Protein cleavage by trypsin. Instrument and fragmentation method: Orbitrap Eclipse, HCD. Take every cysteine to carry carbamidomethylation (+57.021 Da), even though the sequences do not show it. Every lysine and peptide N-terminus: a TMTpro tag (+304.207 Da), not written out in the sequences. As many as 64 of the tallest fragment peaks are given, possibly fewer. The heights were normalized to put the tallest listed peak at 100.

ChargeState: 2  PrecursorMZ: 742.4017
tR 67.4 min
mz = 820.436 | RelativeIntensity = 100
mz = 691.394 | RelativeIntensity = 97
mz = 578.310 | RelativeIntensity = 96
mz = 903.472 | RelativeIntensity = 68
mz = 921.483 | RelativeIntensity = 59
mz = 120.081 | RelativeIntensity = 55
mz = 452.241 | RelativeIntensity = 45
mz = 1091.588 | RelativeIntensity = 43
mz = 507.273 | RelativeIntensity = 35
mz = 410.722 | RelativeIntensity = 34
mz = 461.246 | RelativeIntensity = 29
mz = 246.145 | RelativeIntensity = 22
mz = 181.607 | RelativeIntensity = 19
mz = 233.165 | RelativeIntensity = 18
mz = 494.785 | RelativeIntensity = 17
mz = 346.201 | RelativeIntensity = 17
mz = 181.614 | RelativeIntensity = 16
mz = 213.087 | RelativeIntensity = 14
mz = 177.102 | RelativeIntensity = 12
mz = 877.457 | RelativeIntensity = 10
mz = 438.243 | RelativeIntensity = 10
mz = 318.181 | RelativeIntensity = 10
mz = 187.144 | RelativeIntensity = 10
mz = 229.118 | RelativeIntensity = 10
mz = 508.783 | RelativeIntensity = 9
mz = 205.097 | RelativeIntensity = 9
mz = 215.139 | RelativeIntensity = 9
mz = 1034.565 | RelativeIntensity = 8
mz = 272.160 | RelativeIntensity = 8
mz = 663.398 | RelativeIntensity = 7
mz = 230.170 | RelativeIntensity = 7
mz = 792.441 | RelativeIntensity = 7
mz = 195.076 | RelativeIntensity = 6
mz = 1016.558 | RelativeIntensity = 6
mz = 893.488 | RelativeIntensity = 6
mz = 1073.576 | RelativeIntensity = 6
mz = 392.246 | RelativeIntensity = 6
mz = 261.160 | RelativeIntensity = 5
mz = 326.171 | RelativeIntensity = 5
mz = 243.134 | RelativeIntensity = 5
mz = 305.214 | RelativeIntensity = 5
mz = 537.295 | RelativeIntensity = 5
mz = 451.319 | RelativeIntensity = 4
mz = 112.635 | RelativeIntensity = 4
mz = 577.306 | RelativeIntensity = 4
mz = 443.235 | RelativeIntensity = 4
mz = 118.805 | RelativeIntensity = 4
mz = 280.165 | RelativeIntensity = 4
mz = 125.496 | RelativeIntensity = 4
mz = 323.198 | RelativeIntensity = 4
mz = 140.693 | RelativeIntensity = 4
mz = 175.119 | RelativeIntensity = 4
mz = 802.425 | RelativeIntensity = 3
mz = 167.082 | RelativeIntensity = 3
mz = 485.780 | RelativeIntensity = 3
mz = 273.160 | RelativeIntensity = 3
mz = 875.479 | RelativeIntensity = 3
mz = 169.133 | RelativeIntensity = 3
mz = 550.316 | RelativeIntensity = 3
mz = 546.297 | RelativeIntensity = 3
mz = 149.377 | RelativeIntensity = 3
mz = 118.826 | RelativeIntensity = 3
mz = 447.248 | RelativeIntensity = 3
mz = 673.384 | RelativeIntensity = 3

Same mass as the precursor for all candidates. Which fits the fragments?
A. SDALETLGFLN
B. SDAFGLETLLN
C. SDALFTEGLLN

The peptide is SDALETLGFLN (A). Matched b and y ions per candidate: 9 for A, 4 for B and 5 for C.

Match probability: 0.99
Peaks accounted for: 120.08 immonium F, 177.10 internal GF-CO, 187.14 internal TL-CO, 205.10 internal GF, 215.14 internal TL, 229.12 y2-NH3, 233.17 internal FL-CO, 243.13 internal LE, 246.15 y2, 261.16 internal FL, 272.16 internal TLG, 305.21 intact tag, 318.18 internal LGF, 392.25 b1, 507.27 b2, 546.30 y5-NH3, 550.32 a3, 578.31 b3, 663.40 a4, 673.38 b4-H2O, 691.39 b4, 792.44 a5, 802.43 b5-H2O, 820.44 b5, 893.49 a6, 903.47 b6-H2O, 921.48 b6, 1016.56 b7-H2O, 1034.57 b7, 1073.58 b8-H2O, 1091.59 b8